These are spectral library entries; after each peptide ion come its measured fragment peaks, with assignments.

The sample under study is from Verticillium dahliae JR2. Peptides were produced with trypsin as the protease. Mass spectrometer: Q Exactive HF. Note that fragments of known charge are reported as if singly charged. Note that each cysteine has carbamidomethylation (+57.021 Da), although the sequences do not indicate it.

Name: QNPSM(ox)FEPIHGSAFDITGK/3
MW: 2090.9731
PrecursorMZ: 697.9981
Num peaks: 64
147.112 251 y1
157.097 94 int PS-CO
173.129 223
175.118 65
181.061 646
183.148 59
185.092 60 int PS
186.124 85 y2-H2O
197.103 190
198.088 630
201.123 191 y4-NH3²⁺
204.135 604 y2
209.056 165
215.115 62 a2
215.138 138 int IT
225.099 331 b2-H2O
226.081 403 b2-NH3
243.109 394 b2
243.134 76
249.122 63
258.145 64 y5-H2O²⁺
277.114 109
296.196 63
305.148 71
314.115 57
332.130 138
348.198 69
376.220 62
392.158 83
393.140 58
418.268 365 y4
472.284 86
479.198 95 int PSM(ox)F
533.294 86 y5
544.238 87
563.286 62
608.238 341 int PSM(ox)FE
615.253 77
617.300 52 y17³⁺
680.359 88 y6
703.292 55 b6-H2O
728.337 72
751.393 87 y7
759.880 69 y14²⁺
823.441 52
825.389 238
832.324 94 b7-H2O
838.428 134 y8
876.903 60 y16²⁺
877.427 61 y9-H2O
891.415 54
893.437 144 y17-CH4SO²⁺
895.450 963 y9
925.431 163 y17²⁺
938.468 52
1014.478 54
1032.511 864 y10
1033.492 192
1101.496 54
1152.570 125
1242.645 999 y12
1341.467 85
1341.782 72
1432.603 62
Match probability: 99%

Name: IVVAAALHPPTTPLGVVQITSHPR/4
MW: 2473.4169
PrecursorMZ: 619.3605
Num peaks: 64
171.113 85 int VA
171.150 60 int VV-CO
175.119 127 y1
183.150 75 int PL-CO
185.165 718 a2
187.144 89
199.145 36 int VV
201.124 32
211.145 75 int PL
213.161 448 b2
228.135 109 int VQ
233.166 85
235.121 33 int HP
242.150 71 int QI
268.166 111 int PLG
272.172 178 y2
312.228 32 b3
326.172 33
327.203 32 int VVQ
341.216 31
393.225 33 int AALH
397.208 75 int PPTT
409.232 56 y3
410.726 41 y7-H2O²⁺
411.224 76
419.731 31 y7²⁺
464.262 79
496.264 185 y4
550.851 64
563.335 180
564.323 115
573.279 90
597.310 723 y5
607.338 32
610.374 33
652.379 69 y12²⁺
664.365 30
672.328 30
692.375 66
710.396 576 y6
763.435 39
820.908 56
821.421 201 y7-NH3
838.455 999 y7
842.462 42
860.462 70
915.510 40
937.523 683 y8
941.515 84
959.528 249
980.410 100
1056.578 99
1093.610 324 y10
1126.578 35
1127.614 141
1128.650 48
1206.693 33 y11
1226.693 574
1228.687 70
1303.746 117 y12
1325.756 306
1424.828 38
1425.812 32
1699.954 790 y16
Match probability: 99%

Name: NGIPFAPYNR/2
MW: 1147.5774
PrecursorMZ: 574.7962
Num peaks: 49
84.045 46
84.082 144
86.097 660 imm. L/I
94.716 24
102.056 39
110.072 141
119.329 26
120.081 390 imm. F
124.815 24
129.065 25
129.103 239
130.087 36
136.076 306 imm. Y
141.103 30
144.078 121 a2
147.113 132
155.240 27
159.092 25
171.252 25
172.072 440 b2
175.119 162 y1
183.150 42
185.166 48
187.145 25
201.124 26
215.139 52
217.134 115 int PF-CO
222.858 33
226.118 124
228.099 35
229.118 24
233.134 29
245.129 117 int PF
248.164 26
267.145 31 b3-H2O
268.130 118 b3-NH3
283.144 31
285.156 322 b3
300.073 23
316.164 33 int PFA
442.277 99
532.246 29 y4-NH3
539.330 142
549.278 158 y4
620.318 172 y5
646.880 26
767.388 106 y6
803.393 23
864.438 999 y7
Match probability: 99%

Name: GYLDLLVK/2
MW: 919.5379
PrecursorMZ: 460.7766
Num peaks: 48
66.172 10
70.066 13
72.082 22 imm. V
73.029 129
84.081 39 imm. K-NH3
86.097 290 imm. L/I
89.060 155
117.900 11
120.081 19
129.102 68 y1-H2O
130.086 43 y1-NH3
132.265 11
133.086 176
136.076 665 imm. Y
147.113 120 y1
177.097 11
177.112 80
183.112 11
185.166 13
193.097 999 a2
201.124 36 int LD-CO
205.107 12
221.092 132 b2
227.175 43 int LL
228.171 15 y2-H2O
229.119 122 int LD
234.390 11
246.155 13
246.182 197 y2
249.160 52
289.157 12
301.778 11
342.202 373 int LDL
359.265 65 y3
415.255 21
427.292 22
441.270 69 int DLLV
454.061 11
455.285 93 int LDLL
456.438 12
472.351 86 y4
502.740 15
526.361 11
554.358 12
587.377 186 y5
603.055 11
700.460 252 y6
890.885 10
Match probability: 99%

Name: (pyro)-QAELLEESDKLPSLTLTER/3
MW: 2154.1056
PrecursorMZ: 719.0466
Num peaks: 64
155.081 16 a2
157.097 19 int PS-CO
167.082 16 int PS-H2O
175.119 78 y1
183.077 28 b2
183.149 15
185.093 17 int PS
185.165 63
187.144 19 int LT-CO
197.128 21 int LT-H2O
201.122 19 int SL
213.160 71
215.139 24 int LT
226.119 46
227.175 23 int LL
243.135 98 int EL
244.130 42 int DK
245.093 18
284.124 24 a3
302.114 19
312.118 164 b3
313.153 24 int SDK-H2O
326.243 112
331.162 22 int SDK
372.178 16 int LEE
379.195 17
388.184 18 y3-NH3
397.207 144 a4
397.317 21
405.209 58 y3
424.181 18
425.203 289 b4
425.310 27
442.195 24
444.245 47 int SDKL
454.174 24
458.759 22 y8²⁺
462.230 16
472.182 52
518.293 67 y4
538.287 141 b5
555.278 18
573.289 22
575.319 16
589.241 21
619.344 162 y5
667.325 65 b6
684.319 73
687.340 28
702.331 115
732.427 84 y6
735.344 65
796.363 19
797.403 18
816.402 16
819.461 136 y7
834.403 61
898.491 108 y8-H2O
916.510 999 y8
1029.586 129 y9
1104.525 21
1239.596 97
1617.819 42 y14
4015.333 42
Match probability: 90%